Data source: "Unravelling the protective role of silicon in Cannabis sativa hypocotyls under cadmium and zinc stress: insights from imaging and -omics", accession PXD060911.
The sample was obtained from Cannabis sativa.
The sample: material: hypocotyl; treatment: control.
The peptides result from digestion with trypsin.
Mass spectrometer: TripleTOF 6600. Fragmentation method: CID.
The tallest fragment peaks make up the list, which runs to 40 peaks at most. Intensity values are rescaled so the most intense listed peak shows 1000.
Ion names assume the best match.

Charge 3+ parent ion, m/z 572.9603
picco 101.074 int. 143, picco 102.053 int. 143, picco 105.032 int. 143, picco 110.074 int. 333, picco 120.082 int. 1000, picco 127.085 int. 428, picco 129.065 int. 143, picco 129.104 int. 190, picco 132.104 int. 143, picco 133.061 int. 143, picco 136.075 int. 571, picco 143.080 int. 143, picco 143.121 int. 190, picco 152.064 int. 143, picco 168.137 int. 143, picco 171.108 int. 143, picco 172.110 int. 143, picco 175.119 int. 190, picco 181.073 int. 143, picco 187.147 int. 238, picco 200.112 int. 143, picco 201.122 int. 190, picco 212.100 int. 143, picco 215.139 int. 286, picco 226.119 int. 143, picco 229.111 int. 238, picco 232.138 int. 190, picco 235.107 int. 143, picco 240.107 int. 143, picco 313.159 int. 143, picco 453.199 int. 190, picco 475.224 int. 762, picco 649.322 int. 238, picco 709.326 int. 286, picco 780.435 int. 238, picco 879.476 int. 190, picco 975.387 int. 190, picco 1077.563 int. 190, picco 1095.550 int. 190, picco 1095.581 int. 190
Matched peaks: 175.12 = y_1 +R; 232.14 = y_2 +G; 475.22 = y_5 +GGE; 709.33 = y_7 +SF; 215.14 = b_2 +TL; 780.44 = b_7; 1095.58 = b_10 +VES; 229.11 = y_5-H2O^2+; 649.32 = b_6-H2O; 1077.56 = b_10-H2O; 187.15 = a_2; 201.12 = int SI; 235.11 = int SF; 102.05 = imm E; 120.08 = imm F
Candidates, best first:
#1 TLIDHSIVESFGGEGR: fairly confident
PTMs: none
Chemical formula: C74H117N21O26
Calculated mass: 1715.8479 Da
Precursor error: +6.5 ppm
Explained intensity: 49%
Bond coverage: 7 of 15
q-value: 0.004
Observed mass: 1715.859 Da
Order not shown by the fragments: T1-L2, I3-I7, V8-E9, G12-E14